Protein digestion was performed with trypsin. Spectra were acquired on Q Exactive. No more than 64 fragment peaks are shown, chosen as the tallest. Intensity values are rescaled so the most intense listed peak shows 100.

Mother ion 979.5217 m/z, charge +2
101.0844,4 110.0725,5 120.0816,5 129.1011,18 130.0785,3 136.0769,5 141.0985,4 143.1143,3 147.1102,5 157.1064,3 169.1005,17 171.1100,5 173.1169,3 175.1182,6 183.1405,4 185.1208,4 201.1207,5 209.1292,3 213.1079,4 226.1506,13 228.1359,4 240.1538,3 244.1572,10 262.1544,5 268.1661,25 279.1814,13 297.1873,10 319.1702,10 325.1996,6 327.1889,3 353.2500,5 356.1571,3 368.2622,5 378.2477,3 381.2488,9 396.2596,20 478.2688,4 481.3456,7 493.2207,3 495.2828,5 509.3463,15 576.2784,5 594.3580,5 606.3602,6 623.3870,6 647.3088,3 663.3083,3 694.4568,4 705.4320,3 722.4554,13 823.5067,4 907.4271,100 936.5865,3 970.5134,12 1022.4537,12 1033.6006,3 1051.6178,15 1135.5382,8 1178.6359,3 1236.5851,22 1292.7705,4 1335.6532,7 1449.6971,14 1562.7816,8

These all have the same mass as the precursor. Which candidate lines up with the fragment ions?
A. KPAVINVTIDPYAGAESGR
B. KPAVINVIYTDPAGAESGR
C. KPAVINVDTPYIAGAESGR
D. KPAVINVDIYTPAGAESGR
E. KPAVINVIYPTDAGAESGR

The answer is A, KPAVINVTIDPYAGAESGR.

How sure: almost certain, 99%
Assigned peaks: 175.1182 [y1+] | 319.1702 [y3+] | 576.2784 [y6+] | 647.3088 [y7+] | 907.4271 [y9+] | 1022.4537 [y10+] | 1135.5382 [y11+] | 1236.5851 [y12+] | 1335.6532 [y13+] | 1449.6971 [y14+] | 1562.7816 [y15+] | 396.2596 [b4+] | 509.3463 [b5+] | 623.3870 [b6+] | 722.4554 [b7+] | 823.5067 [b8+] | 936.5865 [b9+] | 1051.6178 [b10+] | 157.1064 [y1-H2O+] | 209.1292 [b2-NH3+] | 279.1814 [b3-H2O+] | 378.2477 [b4-H2O+] | 606.3602 [b6-NH3+] | 705.4320 [b7-NH3+] | 1033.6006 [b10-H2O+] | 694.4568 [a7+] | 970.5134 [p-H2O++] | 228.1359 [int. IN] | 268.1661 [int. PAV] | 381.2488 [int. PAVI] | 594.3580 [int. PAVINV] | 136.0769 [immonium Y]